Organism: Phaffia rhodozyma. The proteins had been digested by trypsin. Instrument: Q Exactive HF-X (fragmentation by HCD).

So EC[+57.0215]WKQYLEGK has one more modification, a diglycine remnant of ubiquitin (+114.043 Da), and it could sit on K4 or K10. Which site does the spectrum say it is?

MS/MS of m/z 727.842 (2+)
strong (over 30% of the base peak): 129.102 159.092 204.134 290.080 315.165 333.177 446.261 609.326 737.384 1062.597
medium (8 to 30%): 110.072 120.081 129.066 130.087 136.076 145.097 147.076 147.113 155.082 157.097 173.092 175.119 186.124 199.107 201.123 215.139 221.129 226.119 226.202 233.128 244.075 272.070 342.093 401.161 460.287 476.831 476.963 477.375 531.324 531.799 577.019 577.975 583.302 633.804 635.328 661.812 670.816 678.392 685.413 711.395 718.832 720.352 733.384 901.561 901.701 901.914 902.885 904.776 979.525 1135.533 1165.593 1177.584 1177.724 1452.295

y2 at 204.134, y3 at 333.177 and y6 at 737.384 can be explained by K4 but not by K10. Site assignment: K4 (EC[+57.0215]WK[+114.0429]QYLEGK).

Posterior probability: 99%
Ion assignments: 129.102 (y1-H2O) | 130.087 (y1-NH3) | 136.076 (imm. Y) | 147.113 (y1) | 159.092 (imm. W) | 186.124 (y2-H2O) | 204.134 (y2) | 272.070 (b2-H2O) | 290.080 (b2) | 315.165 (y3-H2O) | 333.177 (y3) | 446.261 (y4) | 583.302 (y8^2) | 609.326 (y5) | 718.832 (precursor-H2O^2) | 720.352 (y6-NH3) | 737.384 (y6) | 979.525 (y7) | 1165.593 (y8)